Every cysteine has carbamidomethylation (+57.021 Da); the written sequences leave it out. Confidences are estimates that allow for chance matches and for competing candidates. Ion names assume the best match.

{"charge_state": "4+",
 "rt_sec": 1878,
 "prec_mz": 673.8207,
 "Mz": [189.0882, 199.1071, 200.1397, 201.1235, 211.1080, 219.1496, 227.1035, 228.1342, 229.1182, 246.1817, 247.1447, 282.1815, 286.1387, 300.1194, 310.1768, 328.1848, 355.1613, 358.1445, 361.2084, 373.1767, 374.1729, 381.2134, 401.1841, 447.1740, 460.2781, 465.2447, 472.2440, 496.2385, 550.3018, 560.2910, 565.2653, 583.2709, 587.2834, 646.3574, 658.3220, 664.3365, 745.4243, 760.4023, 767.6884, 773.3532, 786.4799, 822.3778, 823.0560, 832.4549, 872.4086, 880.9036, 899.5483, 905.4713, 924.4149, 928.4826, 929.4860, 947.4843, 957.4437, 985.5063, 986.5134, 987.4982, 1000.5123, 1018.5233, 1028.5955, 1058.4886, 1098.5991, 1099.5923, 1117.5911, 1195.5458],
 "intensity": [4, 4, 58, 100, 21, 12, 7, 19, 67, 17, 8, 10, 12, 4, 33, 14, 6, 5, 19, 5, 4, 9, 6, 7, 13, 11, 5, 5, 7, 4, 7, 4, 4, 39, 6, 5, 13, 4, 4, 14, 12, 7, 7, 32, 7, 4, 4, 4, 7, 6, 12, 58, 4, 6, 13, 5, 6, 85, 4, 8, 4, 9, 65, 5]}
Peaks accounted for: y8 (957.4437), y9 +T (1058.4886), y10 +H (1195.5458), y15²⁺ (880.9036), y16²⁺ +S (924.4149), y20³⁺ (773.3532), y21³⁺ +F (822.3778), b2 +NI (228.1342), y15-NH3²⁺ (872.4086), b2-NH3 (211.1080), a2 (200.1397)
Top hit: NIFPEMISHSNNIHTNFEMTSTK (prob. 90%)
PTMs: none | Mass error: +4.3 ppm | Bond coverage: 7 of 22 | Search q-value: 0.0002
Looks chimeric with: EVVADSVWVDVK [z=2] - b2 (229.1182), y2 (246.1817), b3 (328.1848), y3 (361.2084), y4 (460.2781), y5 (646.3574), y6 (745.4243), y7 (832.4549), y8 (947.4843), y9 (1018.5233), y10 (1117.5911)

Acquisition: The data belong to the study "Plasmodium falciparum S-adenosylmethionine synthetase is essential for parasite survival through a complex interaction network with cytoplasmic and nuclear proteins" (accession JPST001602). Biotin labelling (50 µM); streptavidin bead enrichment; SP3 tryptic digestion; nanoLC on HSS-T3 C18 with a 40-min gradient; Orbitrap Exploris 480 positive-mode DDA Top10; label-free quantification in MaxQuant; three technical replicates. Recorded for this sample: organism: Plasmodium falciparum; strain: NF54; extract: streptavidin pull-down of biotinylated proteins; method: nanoLC-MS/MS Orbitrap Exploris 480 DDA positive mode. Cleaved with trypsin. Note that fragmentation was by HCD.